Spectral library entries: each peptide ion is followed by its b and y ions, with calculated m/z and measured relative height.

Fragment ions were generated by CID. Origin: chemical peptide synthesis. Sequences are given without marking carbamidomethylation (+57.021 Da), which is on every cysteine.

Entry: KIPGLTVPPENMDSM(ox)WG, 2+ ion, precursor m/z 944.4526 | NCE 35
(1179.445 1.00) "y10"
(709.461 0.61) "b7"
(906.937 0.16) "b16^2"
(1646.719 0.11) "y15"
(813.897 0.11) "b15^2"
(856.296 0.05) "y7"
(806.513 0.05) "b8"
(903.566 0.05) "b9"
(1278.513 0.05) "y11"
(1082.392 0.03) "y9"
(1032.609 0.03) "b10"
(740.379 0.03) "b14^2"
(742.253 0.03) "y6"
(1379.561 0.03) "y12"
(1277.692 0.02) "b12"
(1392.719 0.02) "b13"
(696.863 0.02) "b13^2"
(1146.652 0.02) "b11"
(610.392 0.02) "b6"
(1626.787 0.02) "b15"
(509.345 0.02) "b5"
(639.350 0.01) "b12^2"
(611.213 0.01) "y5"
(496.186 0.01) "y4"
(1492.645 0.01) "y13"
(985.339 0.01) "y8"
(1479.751 0.01) "b14"
(409.154 0.01) "y3"
(396.261 0.01) "b4"
(339.239 0.01) "b3"
(452.287 0.01) "b9^2"
(1549.666 0.01) "y14"
(1759.803 0.01) "y16"

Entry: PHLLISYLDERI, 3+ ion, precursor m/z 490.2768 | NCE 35
(532.273 1.00) "y4"
(469.279 0.78) "b8^2"
(412.737 0.43) "b7^2"
(824.466 0.38) "b7"
(323.182 0.32) "y5^2"
(645.357 0.30) "y5"
(669.364 0.29) "b11^2"
(404.714 0.25) "y6^2"
(448.230 0.24) "y7^2"
(526.792 0.20) "b9^2"
(417.246 0.16) "y3"
(461.287 0.15) "b4"
(574.371 0.13) "b5"
(661.403 0.11) "b6"
(331.205 0.05) "b6^2"
(808.420 0.05) "y6"
(266.640 0.04) "y4^2"
(288.203 0.03) "y2"
(895.452 0.02) "y7"
(591.314 0.02) "b10^2"
(235.119 0.02) "b2"
(348.203 0.01) "b3"
(504.772 0.01) "y8^2"
(937.551 0.01) "b8"
(561.314 0.01) "y9^2"
(209.126 0.01) "y3^2"
(174.605 0.01) "b3^2"
(686.385 0.01) "y11^2"
(231.147 0.01) "b4^2"

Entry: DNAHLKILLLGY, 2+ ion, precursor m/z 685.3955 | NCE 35
(566.348 1.00) "b10^2"
(627.882 0.52) "y11^2"
(594.859 0.37) "b11^2"
(509.806 0.32) "b9^2"
(1018.604 0.31) "b9"
(905.520 0.22) "b8"
(535.342 0.22) "y9^2"
(551.257 0.19) "b5"
(819.534 0.14) "y7"
(932.618 0.13) "y8"
(453.264 0.11) "b8^2"
(792.436 0.10) "b7"
(352.187 0.09) "y3"
(438.173 0.09) "b4"
(1131.688 0.08) "b10"
(570.861 0.07) "y10^2"
(1069.677 0.06) "y9"
(465.271 0.06) "y4"
(239.103 0.05) "y2"
(578.355 0.04) "y5"
(340.180 0.04) "b6^2"
(410.271 0.03) "y7^2"
(396.722 0.02) "b7^2"
(301.114 0.02) "b3"
(230.077 0.01) "b2"
(1188.710 0.01) "b11"
(1140.714 0.01) "y10"
(679.352 0.01) "b6"
(691.439 0.01) "y6"
(1254.757 0.01) "y11"

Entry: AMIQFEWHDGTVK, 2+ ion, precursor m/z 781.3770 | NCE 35
(1118.526 1.00) "y9"
(680.338 0.96) "y11^2"
(842.416 0.65) "y7"
(971.458 0.60) "y8"
(656.336 0.43) "y6"
(1158.504 0.34) "b9"
(1246.585 0.27) "y10"
(519.277 0.25) "y5"
(404.250 0.23) "y4"
(1043.477 0.16) "b8"
(623.796 0.16) "y10^2"
(745.858 0.15) "y12^2"
(1415.641 0.13) "b12"
(720.339 0.11) "b6"
(591.296 0.11) "b5"
(1316.573 0.10) "b11"
(906.418 0.10) "b7"
(1359.669 0.10) "y11"
(559.767 0.06) "y9^2"
(444.228 0.05) "b4"
(316.169 0.05) "b3"
(1215.525 0.04) "b10"
(347.229 0.03) "y3"
(708.324 0.03) "b12^2"
(658.790 0.02) "b11^2"
(246.181 0.02) "y2"
(421.711 0.01) "y7^2"
(608.266 0.01) "b10^2"
(486.233 0.01) "y8^2"
(522.242 0.01) "b8^2"
(1490.710 0.01) "y12"

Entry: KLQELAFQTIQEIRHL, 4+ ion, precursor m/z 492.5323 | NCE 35
(642.857 1.00) "y10^2"
(428.907 0.95) "y10^3"
(683.409 0.76) "b6"
(569.322 0.63) "y9^2"
(505.293 0.55) "y8^2"
(678.375 0.55) "y11^2"
(342.208 0.40) "b6^2"
(612.372 0.39) "b5"
(612.676 0.39) "b15^3"
(415.742 0.29) "b7^2"
(499.287 0.24) "b4"
(452.586 0.21) "y11^3"
(454.769 0.21) "y7^2"
(613.676 0.18) "y15^3"
(306.689 0.18) "b5^2"
(479.771 0.17) "b8^2"
(379.884 0.16) "y9^3"
(530.295 0.12) "b9^2"
(398.227 0.08) "y6^2"
(830.477 0.07) "b7"
(370.245 0.05) "b3"
(269.677 0.04) "y4^2"
(334.198 0.03) "y5^2"
(337.198 0.02) "y8^3"
(242.186 0.02) "b2"
(425.262 0.02) "y3"
(575.981 0.02) "y14^3"
(538.346 0.01) "y4"
(667.389 0.01) "y5"
(586.837 0.01) "b10^2"
(795.447 0.01) "y6"
(250.147 0.01) "b4^2"
(533.295 0.01) "y13^3"
(715.388 0.01) "b12^2"
(799.438 0.01) "y13^2"
(958.536 0.01) "b8"
(734.917 0.01) "y12^2"
(213.135 0.01) "y3^2"
(303.515 0.01) "y7^3"
(650.867 0.01) "b11^2"
(908.531 0.01) "y7"
(223.134 0.01) "y5^3"
(1137.637 0.01) "y9"
(1009.579 0.01) "y8"
(180.120 0.01) "y4^3"
(1059.583 0.01) "b9"

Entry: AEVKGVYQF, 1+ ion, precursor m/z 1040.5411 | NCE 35
(840.461 1.00) "y7"
(875.462 0.93) "b8"
(584.340 0.78) "b6"
(747.404 0.77) "b7"
(741.393 0.65) "y6"
(556.277 0.15) "y4"
(485.272 0.12) "b5"
(428.250 0.09) "b4"
(613.298 0.07) "y5"
(457.208 0.05) "y3"
(300.155 0.02) "b3"
(969.504 0.01) "y8"
(294.145 0.01) "y2"

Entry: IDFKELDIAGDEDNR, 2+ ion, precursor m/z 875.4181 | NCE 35
(761.363 1.00) "y13^2"
(776.317 0.39) "y7"
(889.401 0.34) "y8"
(705.280 0.28) "y6"
(1004.428 0.26) "y9"
(1246.555 0.22) "y11"
(861.435 0.21) "b7"
(1117.512 0.20) "y10"
(746.408 0.16) "b6"
(974.519 0.14) "b8"
(1045.556 0.14) "b9"
(1461.674 0.14) "b13"
(289.162 0.14) "y2"
(533.231 0.13) "y4"
(633.324 0.13) "b5"
(687.828 0.10) "y12^2"
(1217.605 0.10) "b11"
(648.258 0.06) "y5"
(818.876 0.04) "y14^2"
(504.282 0.03) "b4"
(445.204 0.02) "y8^2"
(404.189 0.02) "y3"
(1102.578 0.02) "b10"
(376.187 0.02) "b3"
(1575.717 0.02) "b14"
(1346.647 0.01) "b12"
(731.341 0.01) "b13^2"
(1374.650 0.01) "y12"
(788.362 0.01) "b14^2"
(523.282 0.01) "b9^2"
(673.827 0.01) "b12^2"
(1521.718 0.01) "y13"
(609.306 0.01) "b11^2"
(551.793 0.01) "b10^2"
(431.221 0.01) "b7^2"
(1636.745 0.01) "y14"

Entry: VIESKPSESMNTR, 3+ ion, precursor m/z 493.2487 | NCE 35
(633.293 1.00) "y11^2"
(213.160 0.12) "b2"
(689.835 0.11) "y12^2"
(568.772 0.09) "y10^2"
(525.256 0.02) "y9^2"
(461.208 0.02) "y8^2"
(608.282 0.01) "y5"
(390.210 0.01) "y3"
(342.202 0.01) "b3"
(435.732 0.01) "b8^2"
(921.409 0.01) "y8"
(479.248 0.01) "b9^2"
(652.314 0.01) "b12^2"
(521.250 0.01) "y4"
(429.234 0.01) "b4"
(544.768 0.01) "b10^2"
(304.645 0.01) "y5^2"
(870.457 0.01) "b8"
(175.119 0.01) "y1"
(557.329 0.01) "b5"
(741.414 0.01) "b7"
(369.166 0.01) "y6^2"
(371.211 0.01) "b7^2"
(276.167 0.01) "y2"
(957.489 0.01) "b9"
(412.682 0.01) "y7^2"
(737.325 0.01) "y6"
(654.382 0.01) "b6"
(261.129 0.01) "y4^2"
(824.357 0.01) "y7"
(1088.529 0.01) "b10"
(1136.536 0.01) "y10"

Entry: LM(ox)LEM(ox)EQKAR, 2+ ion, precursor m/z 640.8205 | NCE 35
(631.352 1.00) "y5"
(510.761 0.68) "y8^2"
(1020.514 0.67) "y8"
(907.390 0.41) "b7"
(907.430 0.41) "y7"
(584.278 0.38) "y9^2"
(778.388 0.38) "y6"
(502.310 0.31) "y4"
(374.211 0.24) "b3"
(374.251 0.24) "y3"
(261.127 0.20) "b2"
(779.331 0.19) "b6"
(503.253 0.17) "b4"
(246.156 0.14) "y2"
(1106.522 0.10) "b9"
(1035.485 0.05) "b8"
(454.219 0.04) "y7^2"
(553.765 0.02) "b9^2"
(389.697 0.02) "y6^2"
(650.289 0.02) "b5"
(518.246 0.01) "b8^2"
(1167.550 0.01) "y9"
(316.180 0.01) "y5^2"